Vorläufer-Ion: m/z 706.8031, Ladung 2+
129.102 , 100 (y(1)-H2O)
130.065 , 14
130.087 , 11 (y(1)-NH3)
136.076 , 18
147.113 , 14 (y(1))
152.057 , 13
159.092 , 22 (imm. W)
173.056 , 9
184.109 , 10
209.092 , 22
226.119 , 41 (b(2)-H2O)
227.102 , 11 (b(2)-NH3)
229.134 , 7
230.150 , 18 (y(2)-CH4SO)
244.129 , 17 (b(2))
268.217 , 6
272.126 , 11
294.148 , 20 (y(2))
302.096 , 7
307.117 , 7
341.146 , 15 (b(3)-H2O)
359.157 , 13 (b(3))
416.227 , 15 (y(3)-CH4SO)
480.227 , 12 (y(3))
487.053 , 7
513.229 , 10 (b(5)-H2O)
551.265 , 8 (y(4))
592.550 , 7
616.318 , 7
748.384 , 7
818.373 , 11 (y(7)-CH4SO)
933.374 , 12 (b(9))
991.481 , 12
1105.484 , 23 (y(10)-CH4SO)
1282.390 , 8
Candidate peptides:
  DKDTASDEAWM[Oxidation]K, probability 99%
PTMs: oxidation on M11; Precursor error: -0.6 ppm; Bond coverage: 6 of 11; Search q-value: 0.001; Protein match: Alpha-1,3-glucanase, putative (AFUA_5G03940, Q4WER5)

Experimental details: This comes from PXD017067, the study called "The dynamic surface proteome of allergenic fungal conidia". Recorded for this sample: strain: CEA10; material: resting conidia. Digestion was done with trypsin. The spectra were recorded on Q Exactive.